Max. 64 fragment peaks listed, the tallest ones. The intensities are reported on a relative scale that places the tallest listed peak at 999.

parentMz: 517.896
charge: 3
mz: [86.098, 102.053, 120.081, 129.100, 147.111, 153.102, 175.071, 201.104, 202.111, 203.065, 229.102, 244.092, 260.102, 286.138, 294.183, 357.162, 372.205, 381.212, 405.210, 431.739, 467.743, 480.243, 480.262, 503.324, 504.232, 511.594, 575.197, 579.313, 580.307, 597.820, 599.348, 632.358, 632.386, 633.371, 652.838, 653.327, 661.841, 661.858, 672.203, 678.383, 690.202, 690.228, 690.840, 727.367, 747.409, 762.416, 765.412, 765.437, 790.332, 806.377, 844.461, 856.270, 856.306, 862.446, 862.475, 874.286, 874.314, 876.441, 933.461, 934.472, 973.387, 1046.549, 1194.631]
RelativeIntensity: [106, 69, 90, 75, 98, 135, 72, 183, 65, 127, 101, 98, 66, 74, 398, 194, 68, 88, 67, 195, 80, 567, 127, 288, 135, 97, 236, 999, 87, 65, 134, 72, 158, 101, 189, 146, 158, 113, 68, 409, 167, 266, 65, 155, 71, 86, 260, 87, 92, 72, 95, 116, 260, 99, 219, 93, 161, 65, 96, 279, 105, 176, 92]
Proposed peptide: SDENEDPSVVGEFK
Posterior probability: 99%
Monoisotopic mass: 1550.6736 Da
Explained intensity: 50%
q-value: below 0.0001
Source protein: Myoferlin (MYOF, Q9NZM1)
Neutral mass: 1550.666 Da
Residues whose order the peaks leave open: S1-D2, E3-E5, G11-E12
Peak identities: 120.081 immonium F | 147.111 y1 | 175.071 a2 | 203.065 b2 | 244.092 int(EN) | 294.183 y2 | 405.210 y3-H2O | 431.739 y8++ | 480.243 y4 | 575.197 b5 | 579.313 y5 | 672.203 b6-H2O | 678.383 y6 | 690.228 b6 | 747.409 y7-H2O | 765.412 y7 | 844.461 y8-H2O | 856.306 b8-H2O | 862.475 y8 | 874.314 b8 | 973.387 b9

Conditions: Organism: Homo sapiens. The peptides result from digestion with trypsin. Measured on TripleTOF 5600.